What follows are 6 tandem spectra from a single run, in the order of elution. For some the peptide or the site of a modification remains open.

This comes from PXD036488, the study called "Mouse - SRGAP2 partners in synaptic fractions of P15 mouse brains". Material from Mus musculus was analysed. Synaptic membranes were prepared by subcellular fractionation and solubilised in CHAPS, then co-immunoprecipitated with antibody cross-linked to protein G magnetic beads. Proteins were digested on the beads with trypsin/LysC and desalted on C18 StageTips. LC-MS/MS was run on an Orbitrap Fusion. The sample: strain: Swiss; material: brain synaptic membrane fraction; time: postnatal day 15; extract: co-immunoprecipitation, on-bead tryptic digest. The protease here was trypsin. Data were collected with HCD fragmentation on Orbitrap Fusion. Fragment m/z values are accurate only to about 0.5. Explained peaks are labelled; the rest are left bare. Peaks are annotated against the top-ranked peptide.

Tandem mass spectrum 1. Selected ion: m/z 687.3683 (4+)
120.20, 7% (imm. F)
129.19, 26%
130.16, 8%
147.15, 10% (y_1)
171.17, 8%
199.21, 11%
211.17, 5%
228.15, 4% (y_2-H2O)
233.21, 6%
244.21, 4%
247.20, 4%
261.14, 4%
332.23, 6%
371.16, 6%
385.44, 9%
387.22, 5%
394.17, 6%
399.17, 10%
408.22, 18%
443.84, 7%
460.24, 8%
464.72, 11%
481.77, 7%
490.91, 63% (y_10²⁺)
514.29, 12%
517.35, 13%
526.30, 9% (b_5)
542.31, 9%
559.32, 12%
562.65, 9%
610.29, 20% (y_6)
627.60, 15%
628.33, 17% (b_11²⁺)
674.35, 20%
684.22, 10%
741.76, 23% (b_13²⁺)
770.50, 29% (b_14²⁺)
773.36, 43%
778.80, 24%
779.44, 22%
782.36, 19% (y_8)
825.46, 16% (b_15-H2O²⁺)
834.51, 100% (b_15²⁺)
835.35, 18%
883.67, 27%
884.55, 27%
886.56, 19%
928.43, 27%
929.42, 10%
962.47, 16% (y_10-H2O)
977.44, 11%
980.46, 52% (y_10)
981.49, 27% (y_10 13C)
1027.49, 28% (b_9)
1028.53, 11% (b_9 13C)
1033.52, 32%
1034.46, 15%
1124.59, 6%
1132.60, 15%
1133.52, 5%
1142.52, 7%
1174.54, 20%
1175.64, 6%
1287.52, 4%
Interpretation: LSTHSPFRTLNIN(deam)GQVPTGDGPPLVK
Match probability: 0.75
Alternatives: LSTHSPFRTLN(deam)INGQVPTGDGPPLVK, 0.10; other, 0.15

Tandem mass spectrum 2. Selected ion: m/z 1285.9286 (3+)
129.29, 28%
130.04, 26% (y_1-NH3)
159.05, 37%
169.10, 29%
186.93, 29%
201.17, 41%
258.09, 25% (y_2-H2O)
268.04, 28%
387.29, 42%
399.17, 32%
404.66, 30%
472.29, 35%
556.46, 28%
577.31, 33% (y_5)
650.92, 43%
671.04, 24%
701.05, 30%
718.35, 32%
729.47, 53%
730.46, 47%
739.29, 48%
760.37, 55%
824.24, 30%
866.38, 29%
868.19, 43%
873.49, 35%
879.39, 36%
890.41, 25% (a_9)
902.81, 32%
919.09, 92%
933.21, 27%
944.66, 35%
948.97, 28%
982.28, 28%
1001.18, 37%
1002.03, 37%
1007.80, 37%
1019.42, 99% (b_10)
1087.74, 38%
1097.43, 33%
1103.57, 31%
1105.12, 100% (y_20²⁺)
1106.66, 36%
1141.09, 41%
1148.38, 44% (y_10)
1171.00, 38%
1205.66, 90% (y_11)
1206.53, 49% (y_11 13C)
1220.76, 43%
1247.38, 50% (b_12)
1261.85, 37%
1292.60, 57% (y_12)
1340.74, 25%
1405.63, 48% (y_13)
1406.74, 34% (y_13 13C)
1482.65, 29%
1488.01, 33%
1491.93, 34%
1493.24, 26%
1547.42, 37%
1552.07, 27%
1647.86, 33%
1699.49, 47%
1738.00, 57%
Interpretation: KSQASEASETPMAASVAPSTPEEYLSGPEEDTSTLEK via the M+1 peak
Match probability: 0.90
Alternatives: -
Calculated mass: 3853.7575 Da | Explained intensity: 27% | Protein's organism: Mus musculus | Order not fixed by the main ion series: K1-T10, P11-M12, A13-A17, P18-Y24, P28-T32, S33-K37

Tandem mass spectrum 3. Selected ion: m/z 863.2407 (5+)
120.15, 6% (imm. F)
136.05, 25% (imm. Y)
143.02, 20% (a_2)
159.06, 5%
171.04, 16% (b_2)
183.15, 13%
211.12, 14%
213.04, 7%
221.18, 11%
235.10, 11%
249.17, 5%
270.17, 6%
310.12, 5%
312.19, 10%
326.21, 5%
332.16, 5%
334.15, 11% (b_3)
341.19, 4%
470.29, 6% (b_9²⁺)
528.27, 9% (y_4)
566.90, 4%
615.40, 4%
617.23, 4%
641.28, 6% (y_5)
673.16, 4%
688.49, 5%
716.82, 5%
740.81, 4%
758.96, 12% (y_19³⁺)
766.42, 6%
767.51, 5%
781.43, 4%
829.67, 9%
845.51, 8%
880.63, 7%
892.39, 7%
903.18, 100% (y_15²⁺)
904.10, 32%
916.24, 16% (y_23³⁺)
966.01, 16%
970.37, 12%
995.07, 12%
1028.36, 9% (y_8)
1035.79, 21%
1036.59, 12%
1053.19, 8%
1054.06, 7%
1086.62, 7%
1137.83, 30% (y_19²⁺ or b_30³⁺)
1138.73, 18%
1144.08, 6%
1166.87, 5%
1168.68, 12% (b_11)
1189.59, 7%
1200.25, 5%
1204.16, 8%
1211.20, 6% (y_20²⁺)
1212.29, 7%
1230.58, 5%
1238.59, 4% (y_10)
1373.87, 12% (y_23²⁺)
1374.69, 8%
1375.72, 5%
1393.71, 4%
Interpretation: VAYVQLAHGQTFTFPDLFPEKDPRSPEPLEEELPQQR via the M+3 peak
Match probability: 0.90
Alternatives: -
Calculated mass: 4308.1491 Da | Explained intensity: 44% | Protein's organism: Mus musculus | Order not fixed by the main ion series: V1-A2, V4-G9, Q10-T11, F12-F14, P15-L17, P19-D22, P23-E27, P28-L29, P34-R37

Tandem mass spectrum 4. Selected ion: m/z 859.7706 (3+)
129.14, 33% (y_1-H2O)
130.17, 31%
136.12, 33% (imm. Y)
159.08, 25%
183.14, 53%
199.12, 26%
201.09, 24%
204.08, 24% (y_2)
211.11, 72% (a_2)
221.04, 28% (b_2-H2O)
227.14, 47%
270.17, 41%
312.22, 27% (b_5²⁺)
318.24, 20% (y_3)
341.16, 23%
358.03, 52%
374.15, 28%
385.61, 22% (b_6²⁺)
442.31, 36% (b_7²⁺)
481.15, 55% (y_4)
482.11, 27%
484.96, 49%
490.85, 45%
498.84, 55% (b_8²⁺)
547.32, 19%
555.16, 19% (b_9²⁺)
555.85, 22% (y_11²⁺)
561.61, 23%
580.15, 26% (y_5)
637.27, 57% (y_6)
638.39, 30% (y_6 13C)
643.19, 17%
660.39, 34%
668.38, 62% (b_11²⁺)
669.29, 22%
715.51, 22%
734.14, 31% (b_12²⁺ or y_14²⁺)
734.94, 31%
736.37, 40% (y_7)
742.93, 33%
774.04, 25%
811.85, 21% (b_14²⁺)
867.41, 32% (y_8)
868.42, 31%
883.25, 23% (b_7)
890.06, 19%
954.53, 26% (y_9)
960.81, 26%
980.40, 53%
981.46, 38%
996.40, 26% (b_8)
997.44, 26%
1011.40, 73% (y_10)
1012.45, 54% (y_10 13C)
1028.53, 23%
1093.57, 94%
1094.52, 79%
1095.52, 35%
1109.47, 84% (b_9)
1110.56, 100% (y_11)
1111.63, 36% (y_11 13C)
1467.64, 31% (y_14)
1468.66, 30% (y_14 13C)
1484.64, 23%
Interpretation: THLRDM(ox)IILPEMVGSMVGVYNGK via the M+1 peak
Match probability: 0.85
Alternatives: other, 0.15
Calculated mass: 2575.2961 Da | Explained intensity: 52% | Protein's organism: Mus musculus | Order not fixed by the main ion series: T1-D5, P10-E11, G22-K23

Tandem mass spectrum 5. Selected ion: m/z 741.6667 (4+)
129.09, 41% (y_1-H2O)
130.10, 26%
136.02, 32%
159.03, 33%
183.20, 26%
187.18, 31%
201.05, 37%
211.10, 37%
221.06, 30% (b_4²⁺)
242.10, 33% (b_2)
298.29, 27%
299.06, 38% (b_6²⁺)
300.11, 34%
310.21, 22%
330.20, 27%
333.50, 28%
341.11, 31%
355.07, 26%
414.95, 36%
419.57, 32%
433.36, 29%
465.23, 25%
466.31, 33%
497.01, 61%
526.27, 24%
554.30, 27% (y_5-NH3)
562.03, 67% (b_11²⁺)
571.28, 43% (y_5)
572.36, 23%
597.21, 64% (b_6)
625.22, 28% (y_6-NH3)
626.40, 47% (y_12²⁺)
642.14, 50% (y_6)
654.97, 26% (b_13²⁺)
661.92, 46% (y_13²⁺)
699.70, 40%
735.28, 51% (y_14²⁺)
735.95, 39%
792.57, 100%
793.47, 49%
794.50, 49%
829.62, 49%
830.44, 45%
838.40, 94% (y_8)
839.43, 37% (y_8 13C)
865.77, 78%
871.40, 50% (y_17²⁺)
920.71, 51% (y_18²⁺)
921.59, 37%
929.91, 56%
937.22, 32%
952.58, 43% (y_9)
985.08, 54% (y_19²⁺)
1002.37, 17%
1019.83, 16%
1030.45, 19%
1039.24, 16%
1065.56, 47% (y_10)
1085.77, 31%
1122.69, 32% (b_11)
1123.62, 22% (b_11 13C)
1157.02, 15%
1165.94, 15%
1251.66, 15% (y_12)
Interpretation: LQAKGVPVAEEVSALFAGELNPVAPKAQK via the M+2 peak
Match probability: 0.99
Alternatives: -
Calculated mass: 2960.6335 Da | Explained intensity: 43% | Protein's organism: Mus musculus | Order not fixed by the main ion series: L1-Q2, A3-K4, G5-V6, P7-E10, A14-L15, G18-E19, P22-V23, P25-K29

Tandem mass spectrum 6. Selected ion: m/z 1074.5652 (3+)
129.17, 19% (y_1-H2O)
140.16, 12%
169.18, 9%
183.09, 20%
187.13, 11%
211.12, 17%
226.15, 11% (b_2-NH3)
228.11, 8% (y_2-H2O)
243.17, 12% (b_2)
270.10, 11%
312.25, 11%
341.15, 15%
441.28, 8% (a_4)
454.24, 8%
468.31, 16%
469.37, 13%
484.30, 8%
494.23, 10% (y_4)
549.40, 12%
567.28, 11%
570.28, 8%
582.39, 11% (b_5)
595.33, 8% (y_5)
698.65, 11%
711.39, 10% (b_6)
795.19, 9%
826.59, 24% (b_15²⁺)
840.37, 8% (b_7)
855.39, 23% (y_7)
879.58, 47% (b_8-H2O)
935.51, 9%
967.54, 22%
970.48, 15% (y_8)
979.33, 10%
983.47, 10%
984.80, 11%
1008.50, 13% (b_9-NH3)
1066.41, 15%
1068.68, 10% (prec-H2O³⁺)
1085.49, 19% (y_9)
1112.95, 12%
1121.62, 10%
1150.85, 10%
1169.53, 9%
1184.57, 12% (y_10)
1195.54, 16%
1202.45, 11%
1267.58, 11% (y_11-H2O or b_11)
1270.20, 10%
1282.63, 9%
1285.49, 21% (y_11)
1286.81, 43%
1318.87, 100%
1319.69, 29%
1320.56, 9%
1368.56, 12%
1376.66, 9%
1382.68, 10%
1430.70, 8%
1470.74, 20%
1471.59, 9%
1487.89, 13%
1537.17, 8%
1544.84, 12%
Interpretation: KNIILEEGKEILVGDVGQ(deam)TVDDPYTTFVK
Match probability: 0.55
Alternatives: KNIILEEGKEILVGDVGQTVDDPYTTFVK via the M+1 peak, 0.35
Protein's organism: Mus musculus